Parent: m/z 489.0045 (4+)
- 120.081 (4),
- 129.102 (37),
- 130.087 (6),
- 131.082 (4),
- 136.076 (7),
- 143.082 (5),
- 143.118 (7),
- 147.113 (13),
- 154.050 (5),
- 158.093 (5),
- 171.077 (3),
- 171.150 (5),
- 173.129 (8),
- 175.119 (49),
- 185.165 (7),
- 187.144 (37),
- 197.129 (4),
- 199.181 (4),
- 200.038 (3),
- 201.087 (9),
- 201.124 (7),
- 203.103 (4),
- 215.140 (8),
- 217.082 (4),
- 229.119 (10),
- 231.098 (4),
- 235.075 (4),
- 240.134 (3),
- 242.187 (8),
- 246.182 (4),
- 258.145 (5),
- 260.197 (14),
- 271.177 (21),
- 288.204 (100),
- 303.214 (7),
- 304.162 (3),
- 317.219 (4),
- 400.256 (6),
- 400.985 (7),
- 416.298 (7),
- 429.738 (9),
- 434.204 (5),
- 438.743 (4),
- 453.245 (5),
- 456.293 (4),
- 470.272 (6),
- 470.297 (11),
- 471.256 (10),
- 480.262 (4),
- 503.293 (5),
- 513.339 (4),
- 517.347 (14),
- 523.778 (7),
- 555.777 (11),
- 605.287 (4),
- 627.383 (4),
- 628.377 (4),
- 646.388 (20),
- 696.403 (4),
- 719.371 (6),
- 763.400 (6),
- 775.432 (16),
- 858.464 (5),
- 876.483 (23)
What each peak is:
175.119,y1 +R
303.214,y2 +K
416.298,y3 +L
517.347,y4 +T
646.388,y5 +E
775.432,y6 +E
876.483,y7 +T
438.743,y7++
555.777,y9++ +SM[Oxidation]
215.140,b2 +TL
400.256,b4 +KG
513.339,b5 +L
627.383,b6 +N
158.093,y1-NH3
628.377,y5-H2O
858.464,y7-H2O
429.738,y7-H2O++
523.778,y9-CH4SO++
197.129,b2-H2O
696.403,b7-H2O
187.144,a2
Sequence: TLKGLNSESM[Oxidation]TEETLKR
How sure: high, 99%
Modified residues: oxidation on M10; Elemental formula: C80H141N23O31S; Mass error: +0.2 ppm; Share of listed intensity explained: 39%; Backbone bonds with an ion: 12 of 16; Source protein: Carbamoyl-phosphate synthase [ammonia], mitochondrial (CPS1, P31327); Precursor neutral mass: 1951.989 Da; Residues whose order the peaks leave open: T1-L2, K3-G4, S7-E8, S9-M10

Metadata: Sample origin: Homo sapiens. Conditions of this sample: clinical group: histologically normal; time: fetal; material: liver; extract: basic reversed-phase peptide fractionation; method: basic reversed-phase fractionation, LTQ Orbitrap Elite; fraction: 15. The digesting enzyme was trypsin. For these spectra the fragmentation method was HCD.